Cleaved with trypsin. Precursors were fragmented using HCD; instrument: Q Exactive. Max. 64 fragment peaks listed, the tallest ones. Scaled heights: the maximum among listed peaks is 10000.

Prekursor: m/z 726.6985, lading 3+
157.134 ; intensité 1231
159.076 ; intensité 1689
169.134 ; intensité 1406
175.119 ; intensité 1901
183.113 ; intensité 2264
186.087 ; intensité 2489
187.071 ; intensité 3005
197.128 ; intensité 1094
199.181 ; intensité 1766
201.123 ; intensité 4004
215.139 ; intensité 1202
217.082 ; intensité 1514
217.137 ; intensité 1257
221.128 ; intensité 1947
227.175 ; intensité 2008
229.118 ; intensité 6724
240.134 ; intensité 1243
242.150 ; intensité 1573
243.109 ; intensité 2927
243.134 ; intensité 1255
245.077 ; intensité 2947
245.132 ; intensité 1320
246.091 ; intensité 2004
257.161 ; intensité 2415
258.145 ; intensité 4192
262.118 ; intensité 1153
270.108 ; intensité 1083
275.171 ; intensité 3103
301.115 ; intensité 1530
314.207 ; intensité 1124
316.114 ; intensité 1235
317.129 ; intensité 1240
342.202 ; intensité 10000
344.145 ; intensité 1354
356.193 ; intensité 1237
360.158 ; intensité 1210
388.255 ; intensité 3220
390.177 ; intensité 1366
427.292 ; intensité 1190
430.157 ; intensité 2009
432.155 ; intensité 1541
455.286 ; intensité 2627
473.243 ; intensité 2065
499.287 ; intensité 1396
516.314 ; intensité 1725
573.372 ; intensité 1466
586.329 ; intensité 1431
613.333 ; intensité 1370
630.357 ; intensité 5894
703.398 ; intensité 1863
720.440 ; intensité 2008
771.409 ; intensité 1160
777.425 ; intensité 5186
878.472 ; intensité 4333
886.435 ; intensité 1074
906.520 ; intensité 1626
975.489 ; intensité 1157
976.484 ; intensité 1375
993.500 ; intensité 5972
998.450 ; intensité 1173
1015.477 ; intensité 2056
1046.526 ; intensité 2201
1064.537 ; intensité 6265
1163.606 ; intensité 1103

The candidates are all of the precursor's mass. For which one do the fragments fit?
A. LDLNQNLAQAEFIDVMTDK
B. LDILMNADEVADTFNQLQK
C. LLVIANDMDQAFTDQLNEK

Which one? B, LDILMNADEVADTFNQLQK. b and y ions matched in the spectrum: 3 for A, 17 for B and 1 for C.

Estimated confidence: very strong, 99%
Fragment matches: int. AD-CO = 159.076 | int. NA = 186.087 | int. AD = 187.071 | int. IL-CO = 199.181 | a2 = 201.123 | int. DT = 217.082 | int. LM-CO = 217.137 | int. IL = 227.175 | b2 = 229.118 | int. QL = 242.150 | int. NQ = 243.109 | int. DE = 245.077 | int. LM = 245.132 | int. MN = 246.091 | y2-H2O = 257.161 | y2-NH3 = 258.145 | int. FN = 262.118 | y2 = 275.171 | int. NAD = 301.115 | a3 = 314.207 | int. ADE = 316.114 | int. MNA = 317.129 | b3 = 342.202 | int. DEV = 344.145 | int. NQL = 356.193 | y3 = 388.255 | int. FNQ = 390.177 | a4 = 427.292 | int. NADE = 430.157 | int. MNAD = 432.155 | b4 = 455.286 | int. DILM = 473.243 | y4-NH3 = 499.287 | y4 = 516.314 | b5 = 586.329 | y5-NH3 = 613.333 | y5 = 630.357 | b7 = 771.409 | y6 = 777.425 | y7 = 878.472 | b8 = 886.435 | y17^2 = 975.489 | y8 = 993.500 | b9-NH3 = 998.450 | b9 = 1015.477 | y9-H2O = 1046.526 | y9 = 1064.537 | y10 = 1163.606